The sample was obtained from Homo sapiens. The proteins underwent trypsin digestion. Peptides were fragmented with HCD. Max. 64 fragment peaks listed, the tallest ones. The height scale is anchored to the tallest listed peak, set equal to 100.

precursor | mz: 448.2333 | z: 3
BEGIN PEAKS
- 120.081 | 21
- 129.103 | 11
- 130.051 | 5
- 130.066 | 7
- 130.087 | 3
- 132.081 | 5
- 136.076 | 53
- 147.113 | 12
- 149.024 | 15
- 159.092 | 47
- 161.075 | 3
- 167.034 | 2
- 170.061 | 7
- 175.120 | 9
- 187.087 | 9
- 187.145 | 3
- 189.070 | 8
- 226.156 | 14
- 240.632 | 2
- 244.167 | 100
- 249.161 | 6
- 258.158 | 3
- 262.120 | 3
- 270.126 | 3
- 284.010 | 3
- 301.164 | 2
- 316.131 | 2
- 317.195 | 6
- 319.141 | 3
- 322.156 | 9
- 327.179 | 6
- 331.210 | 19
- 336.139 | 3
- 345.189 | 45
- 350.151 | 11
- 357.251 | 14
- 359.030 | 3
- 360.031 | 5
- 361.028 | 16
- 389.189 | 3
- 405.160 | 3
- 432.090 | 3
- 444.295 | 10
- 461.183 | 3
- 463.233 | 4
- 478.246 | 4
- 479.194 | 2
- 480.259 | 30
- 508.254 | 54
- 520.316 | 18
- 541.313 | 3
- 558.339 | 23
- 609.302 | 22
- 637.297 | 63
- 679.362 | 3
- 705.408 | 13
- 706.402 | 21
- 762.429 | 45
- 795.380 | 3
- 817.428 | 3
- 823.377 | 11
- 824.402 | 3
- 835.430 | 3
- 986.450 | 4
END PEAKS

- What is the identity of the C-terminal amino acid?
  It is lysine (K).

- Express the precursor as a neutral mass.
  Neutral mass: 1341.678 Da; formula: (m/z − 1.00728) × 3.

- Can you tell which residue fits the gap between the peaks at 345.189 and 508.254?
  They sit 163.065 apart, and that matches tyrosine (Y) (residue mass 163.063).

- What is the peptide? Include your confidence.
  RTSYEWYIPK
Match confidence: confident

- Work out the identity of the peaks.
  147.113  y1
244.167  y2
357.251  y3
520.316  y4
706.402  y5
258.158  b2
345.189  b3
508.254  b4
637.297  b5
823.377  b6
986.450  b7
129.103  y1-H2O
130.087  y1-NH3
226.156  y2-H2O
817.428  y6-H2O
327.179  b3-H2O
317.195  a3
480.259  a4
609.302  a5
795.380  a6
316.131  internal-EW
322.156  internal-WY-CO
350.151  internal-WY
461.183  internal-YEW-H2O
463.233  internal-WYI
479.194  internal-YEW
136.076  immonium Y
159.092  immonium W
Probable second peptide in the scan: MGFNIGVR, charge 2, m/z 447.24; its peaks: y1 175.120, b2 189.070, y3 331.210, b3 336.139, y4 444.295, y5 558.339, y6 705.408, y7 762.429